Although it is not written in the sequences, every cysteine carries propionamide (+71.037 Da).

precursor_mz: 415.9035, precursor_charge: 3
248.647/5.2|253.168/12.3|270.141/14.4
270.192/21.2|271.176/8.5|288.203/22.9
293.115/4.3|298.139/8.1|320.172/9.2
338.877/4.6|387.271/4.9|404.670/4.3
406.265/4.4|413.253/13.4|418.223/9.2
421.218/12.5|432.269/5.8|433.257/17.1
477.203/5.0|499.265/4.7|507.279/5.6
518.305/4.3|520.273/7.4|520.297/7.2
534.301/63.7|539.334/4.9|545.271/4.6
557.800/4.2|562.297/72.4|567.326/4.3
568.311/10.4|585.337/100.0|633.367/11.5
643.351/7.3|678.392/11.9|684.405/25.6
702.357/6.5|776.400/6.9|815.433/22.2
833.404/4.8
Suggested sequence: LRYEVDT[Dehydrated]VLR, probability 80%; or LRYEVD[Dehydrated]TVLR, probability 10%
The fragments leave the site open.
Protein: Brevican core protein (BCAN, Q96GW7) | Location: 832-841 | Taxon: Homo sapiens | Observed mass: 1244.689 Da
Peak identities under the best match:
* 288.20 = y2
* 387.27 = y3
* 585.34 = y5
* 684.41 = y6
* 270.19 = b2
* 433.26 = b3
* 562.30 = b4
* 776.40 = b6
* 271.18 = y2-NH3
* 567.33 = y5-H2O
* 568.31 = y5-NH3
* 557.80 = y9-H2O++
* 253.17 = b2-NH3
* 545.27 = b4-NH3
* 643.35 = b5-H2O
* 421.22 = b7-H2O++
* 534.30 = a4
* 293.12 = internal-YE
* 298.14 = internal-VDT[Dehydrated]
* 320.17 = internal-RY

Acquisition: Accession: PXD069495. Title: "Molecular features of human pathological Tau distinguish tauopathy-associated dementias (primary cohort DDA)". Organism(s): Homo sapiens. Recorded for this sample: material: cerebral cortex; clinical group: chronic traumatic encephalopathy; extract: sarkosyl-insoluble fraction. Peptides were produced with trypsin as the protease. The mass spectrometer used for acquisition was timsTOF Pro.